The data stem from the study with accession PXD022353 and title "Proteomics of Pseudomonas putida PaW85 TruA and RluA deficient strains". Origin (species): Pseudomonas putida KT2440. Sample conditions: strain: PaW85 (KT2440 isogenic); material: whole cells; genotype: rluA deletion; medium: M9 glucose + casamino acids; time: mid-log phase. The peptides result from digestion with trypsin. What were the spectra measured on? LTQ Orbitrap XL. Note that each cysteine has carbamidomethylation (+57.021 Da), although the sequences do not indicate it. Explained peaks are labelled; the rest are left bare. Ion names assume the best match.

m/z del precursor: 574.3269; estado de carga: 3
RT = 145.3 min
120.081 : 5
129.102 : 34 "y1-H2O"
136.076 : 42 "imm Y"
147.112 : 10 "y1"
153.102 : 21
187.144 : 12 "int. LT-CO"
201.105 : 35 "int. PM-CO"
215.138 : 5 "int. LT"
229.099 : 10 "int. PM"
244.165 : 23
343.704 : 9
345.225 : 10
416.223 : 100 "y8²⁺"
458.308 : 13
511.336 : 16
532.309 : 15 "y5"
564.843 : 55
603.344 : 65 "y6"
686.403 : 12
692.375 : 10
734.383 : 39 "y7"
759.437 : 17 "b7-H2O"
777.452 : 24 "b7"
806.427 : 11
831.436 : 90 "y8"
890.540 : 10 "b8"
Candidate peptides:
1. LKGLTYTLPMASAQVK, probability 90%
Modifications: none | Chemical formula: C78H133N19O22S | Precursor mass error: -0.3 ppm | Matched intensity: 73% | Protein: 3-phosphoshikimate 1-carboxyvinyltransferase (aroA, Q88M05) | Position in protein: 467-482 | Protein's organism: Pseudomonas putida